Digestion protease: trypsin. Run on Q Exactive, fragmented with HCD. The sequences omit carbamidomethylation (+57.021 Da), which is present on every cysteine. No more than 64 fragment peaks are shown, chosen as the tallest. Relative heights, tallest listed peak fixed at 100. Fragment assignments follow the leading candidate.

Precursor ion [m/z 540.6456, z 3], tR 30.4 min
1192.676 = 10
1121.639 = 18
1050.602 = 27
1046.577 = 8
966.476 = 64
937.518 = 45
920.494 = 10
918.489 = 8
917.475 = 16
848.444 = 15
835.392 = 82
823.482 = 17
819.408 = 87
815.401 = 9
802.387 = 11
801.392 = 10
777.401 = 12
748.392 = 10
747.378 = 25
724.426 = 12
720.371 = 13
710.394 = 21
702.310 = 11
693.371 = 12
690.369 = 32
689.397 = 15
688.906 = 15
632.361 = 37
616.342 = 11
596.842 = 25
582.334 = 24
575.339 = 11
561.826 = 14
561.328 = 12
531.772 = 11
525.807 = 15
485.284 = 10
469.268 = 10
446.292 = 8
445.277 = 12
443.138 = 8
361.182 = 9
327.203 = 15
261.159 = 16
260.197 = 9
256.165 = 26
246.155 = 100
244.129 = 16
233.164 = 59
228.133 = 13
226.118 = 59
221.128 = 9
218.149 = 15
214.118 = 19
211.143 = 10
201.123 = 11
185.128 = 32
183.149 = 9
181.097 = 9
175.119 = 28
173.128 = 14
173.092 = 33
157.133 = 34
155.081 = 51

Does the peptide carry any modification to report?
The answer is no.

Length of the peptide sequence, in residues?
The peptide is 16 residues long.

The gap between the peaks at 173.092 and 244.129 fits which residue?
For a gap of 71.037, the match is alanine (A), with residue mass 71.037.

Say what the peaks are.
218.149: y(2)+ +AK, 445.277: y(4)+ +NL, 582.334: y(5)+ +H, 710.394: y(6)+ +Q, 823.482: y(7)+ +L, 937.518: y(8)+ +N, 469.268: y(8)++, 1050.602: y(9)+ +L, 525.807: y(9)++, 1121.639: y(10)+ +A, 561.328: y(10)++, 1192.676: y(11)+ +A, 596.842: y(11)++, 632.361: y(12)++ +A, 688.906: y(13)++ +L, 724.426: y(14)++ +A, 173.092: b(2)+ +AT, 244.129: b(3)+ +A, 201.123: y(2)-NH3+, 693.371: y(6)-NH3+, 920.494: y(8)-NH3+, 155.081: b(2)-H2O+, 226.118: b(3)-H2O+, 214.118: int. AAA, 256.165: int. ALA, 327.203: int. ALAA, 561.826: y(10)++ isotope

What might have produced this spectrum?
* ATALAAALNLQHNLAK [99%]